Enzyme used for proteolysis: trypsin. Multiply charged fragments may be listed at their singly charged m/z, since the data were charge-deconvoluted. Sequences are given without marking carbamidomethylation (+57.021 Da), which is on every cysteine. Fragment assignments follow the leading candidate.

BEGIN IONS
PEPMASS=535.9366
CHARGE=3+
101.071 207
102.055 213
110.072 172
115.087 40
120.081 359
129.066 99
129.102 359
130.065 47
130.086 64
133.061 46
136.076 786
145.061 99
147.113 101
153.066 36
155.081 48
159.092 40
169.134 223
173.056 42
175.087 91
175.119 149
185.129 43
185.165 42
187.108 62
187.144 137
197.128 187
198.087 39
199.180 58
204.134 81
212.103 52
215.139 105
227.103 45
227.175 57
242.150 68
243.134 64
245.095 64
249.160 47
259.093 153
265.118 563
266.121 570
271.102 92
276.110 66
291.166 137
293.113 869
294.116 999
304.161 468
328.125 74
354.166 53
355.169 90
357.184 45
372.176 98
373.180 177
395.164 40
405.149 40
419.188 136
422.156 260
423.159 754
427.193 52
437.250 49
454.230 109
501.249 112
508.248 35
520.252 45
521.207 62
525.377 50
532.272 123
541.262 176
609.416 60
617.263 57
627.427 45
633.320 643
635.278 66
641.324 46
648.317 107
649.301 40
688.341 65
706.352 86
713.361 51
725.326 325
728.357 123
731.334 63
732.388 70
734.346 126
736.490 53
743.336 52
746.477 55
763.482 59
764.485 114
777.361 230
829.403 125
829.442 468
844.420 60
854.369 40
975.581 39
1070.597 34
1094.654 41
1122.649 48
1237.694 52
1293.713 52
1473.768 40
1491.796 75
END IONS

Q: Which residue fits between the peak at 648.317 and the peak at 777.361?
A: Measured gap 129.044 versus residue mass 129.043: a match to glutamate (E).

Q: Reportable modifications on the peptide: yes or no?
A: Yes, the peptide is modified: oxidation on M5.

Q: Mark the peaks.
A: 633.32 y5+, 829.44 y7+, 304.16 y2+, 120.08 b3-H2O++, 777.36 b7+, 102.06 E immonium, 101.07 a2+, 175.12 y1+, 419.19 y3+, 532.27 y4+, 501.25 b5+, 648.32 b6+, 129.07 b2+, 732.39 y6+, 521.21 PM(ox)FE internal, 713.36 b7-CH4SO+, 437.25 b5-CH4SO+

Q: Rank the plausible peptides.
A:
  GAKPM(ox)FEPVTIDER [0.99]